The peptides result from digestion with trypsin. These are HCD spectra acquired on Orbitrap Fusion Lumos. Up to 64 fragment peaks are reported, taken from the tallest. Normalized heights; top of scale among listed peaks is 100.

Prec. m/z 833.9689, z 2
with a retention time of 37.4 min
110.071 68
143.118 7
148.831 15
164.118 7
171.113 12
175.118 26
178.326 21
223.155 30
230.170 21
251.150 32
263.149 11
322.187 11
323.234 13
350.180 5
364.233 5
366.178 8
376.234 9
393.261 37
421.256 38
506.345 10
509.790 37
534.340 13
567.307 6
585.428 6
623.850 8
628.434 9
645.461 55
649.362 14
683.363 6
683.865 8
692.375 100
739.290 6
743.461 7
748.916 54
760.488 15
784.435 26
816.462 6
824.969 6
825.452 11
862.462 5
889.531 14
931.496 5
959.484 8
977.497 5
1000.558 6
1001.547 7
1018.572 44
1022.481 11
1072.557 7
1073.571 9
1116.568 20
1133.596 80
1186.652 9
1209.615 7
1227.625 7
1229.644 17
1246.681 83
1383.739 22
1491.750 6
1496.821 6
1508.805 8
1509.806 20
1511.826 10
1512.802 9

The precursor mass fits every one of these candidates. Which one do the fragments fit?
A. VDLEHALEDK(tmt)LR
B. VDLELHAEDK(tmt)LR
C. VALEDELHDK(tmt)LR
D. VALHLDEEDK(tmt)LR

It is D, VALHLDEEDK(tmt)LR. Matching the b and y ions to the spectrum gives 6 for A, 6 for B, 10 for C and 20 for D.

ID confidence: 99%
Matched peaks: 110.071 = Imm-H; 143.118 = a2; 171.113 = b2; 175.118 = y1; 223.155 = internal LH-CO; 230.170 = cleaved tag; 251.150 = internal LH; 322.187 = internal ALH; 364.233 = internal LHL; 366.178 = internal HLD; 393.261 = a4; 421.256 = b4; 506.345 = a5; 509.790 = y6++; 534.340 = b5; 567.307 = y7++; 623.850 = y8++; 628.434 = y3-NH3; 645.461 = y3; 649.362 = b6; 683.363 = y9-H2O++; 683.865 = y9-NH3++; 692.375 = y9++; 743.461 = y4-NH3; 748.916 = y10++; 760.488 = y4; 784.435 = y11++; 824.969 = parent-H2O++; 825.452 = parent-NH3++; 889.531 = y5; 1000.558 = y6-H2O; 1001.547 = y6-NH3; 1018.572 = y6; 1022.481 = b9; 1116.568 = y7-NH3; 1133.596 = y7; 1246.681 = y8; 1383.739 = y9; 1496.821 = y10